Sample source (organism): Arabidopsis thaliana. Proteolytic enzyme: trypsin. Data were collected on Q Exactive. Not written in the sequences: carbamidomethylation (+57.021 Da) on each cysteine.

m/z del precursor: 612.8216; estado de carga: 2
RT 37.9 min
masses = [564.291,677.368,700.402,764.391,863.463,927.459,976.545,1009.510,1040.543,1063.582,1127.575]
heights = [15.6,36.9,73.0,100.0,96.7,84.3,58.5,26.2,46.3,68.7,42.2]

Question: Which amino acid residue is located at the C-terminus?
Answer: Arginine, R.

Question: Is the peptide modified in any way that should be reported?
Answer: Yes, it has oxidation on M9.

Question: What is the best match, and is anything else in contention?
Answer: PSLYSLIEM[+15.9949]R
ID confidence: 99%
Close rivals: none close

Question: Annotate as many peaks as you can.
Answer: 677.368 [y5]; 700.402 [y6-64]; 764.391 [y6]; 863.463 [y7-64]; 927.459 [y7]; 976.545 [y8-64]; 1040.543 [y8]; 1063.582 [y9-64]; 1127.575 [y9]

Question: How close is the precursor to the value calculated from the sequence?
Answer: The m/z calculates to 612.8183, so the error is +5.4 ppm.

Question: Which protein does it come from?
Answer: Anthranilate phosphoribosyltransferase (At1g70570, F4I5H7), residues 387 to 396 (shared; other genes: 2).